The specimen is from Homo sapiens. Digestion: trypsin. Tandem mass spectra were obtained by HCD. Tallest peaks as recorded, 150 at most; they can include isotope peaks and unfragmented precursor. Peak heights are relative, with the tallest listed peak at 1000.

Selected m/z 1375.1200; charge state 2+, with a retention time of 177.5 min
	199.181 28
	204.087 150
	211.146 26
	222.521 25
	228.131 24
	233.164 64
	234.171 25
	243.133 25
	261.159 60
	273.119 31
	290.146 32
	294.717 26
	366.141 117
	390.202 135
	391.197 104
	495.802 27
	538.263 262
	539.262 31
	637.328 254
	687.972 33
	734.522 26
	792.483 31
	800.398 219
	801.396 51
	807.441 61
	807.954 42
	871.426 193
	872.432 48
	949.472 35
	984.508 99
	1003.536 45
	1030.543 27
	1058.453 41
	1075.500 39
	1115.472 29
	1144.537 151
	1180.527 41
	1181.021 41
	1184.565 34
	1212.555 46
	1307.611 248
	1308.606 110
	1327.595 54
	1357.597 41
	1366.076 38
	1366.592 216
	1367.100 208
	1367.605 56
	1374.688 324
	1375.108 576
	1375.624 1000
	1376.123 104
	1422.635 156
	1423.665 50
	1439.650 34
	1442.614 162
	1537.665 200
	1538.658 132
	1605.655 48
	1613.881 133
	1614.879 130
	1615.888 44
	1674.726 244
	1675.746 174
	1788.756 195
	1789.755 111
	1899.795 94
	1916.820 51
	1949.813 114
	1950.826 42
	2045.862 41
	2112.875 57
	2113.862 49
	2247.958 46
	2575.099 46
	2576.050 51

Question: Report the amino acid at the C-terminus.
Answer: Arginine, R.

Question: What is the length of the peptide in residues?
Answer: The peptide has 22 residues.

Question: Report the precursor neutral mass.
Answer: 2748.225 Da, where the mass equals 2 times (m/z − 1.00728).

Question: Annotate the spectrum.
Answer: 228.131 = LN internal, 233.164 = a2, 243.133 = LE internal, 261.159 = b2, 273.119 = y2-NH3, 290.146 = y2, 390.202 = b3, 391.197 = y3, 538.263 = y4, 539.262 = y4 M+1, 637.328 = y5, 800.398 = y6, 801.396 = y6 M+1, 871.426 = y7, 872.432 = y7 M+1, 984.508 = y8, 1058.453 = y17-NH3²⁺, 1075.500 = b9, 1115.472 = y18-NH3²⁺, 1144.537 = y9, 1180.527 = y19²⁺, 1181.021 = y19²⁺ M+1, 1184.565 = a10, 1212.555 = b10, 1307.611 = y10, 1308.606 = y10 M+1, 1327.595 = b11, 1366.592 = precursor-NH3²⁺, 1367.100 = precursor-NH3²⁺ M+1, 1367.605 = precursor-NH3²⁺ M+2, 1375.108 = precursor²⁺, 1422.635 = y11, 1442.614 = b12, 1537.665 = y12, 1538.658 = y12 M+1, 1605.655 = b13, 1674.726 = y13, 1788.756 = y14, 1789.755 = y14 M+1, 1899.795 = y15-NH3, 1916.820 = y15, 1949.813 = b16, 1950.826 = b16 M+1, 2045.862 = y16, 2112.875 = b17, 2113.862 = b17 M+1, 2575.099 = b21

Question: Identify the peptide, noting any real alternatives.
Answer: FLELNSEQNHDDYC[Carbamidomethyl]LAYVFTDR
Estimated confidence: 99%

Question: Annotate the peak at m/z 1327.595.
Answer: m/z 1327.595: b11, the first 11 residues (FLELNSEQNHD), charge 1+.

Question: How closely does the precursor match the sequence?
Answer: By calculation the m/z is 1375.1136, which means an error of +4.7 ppm.

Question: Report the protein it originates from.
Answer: Disintegrin and metalloproteinase domain-containing protein 10 (ADAM10, O14672), residues 300 to 321.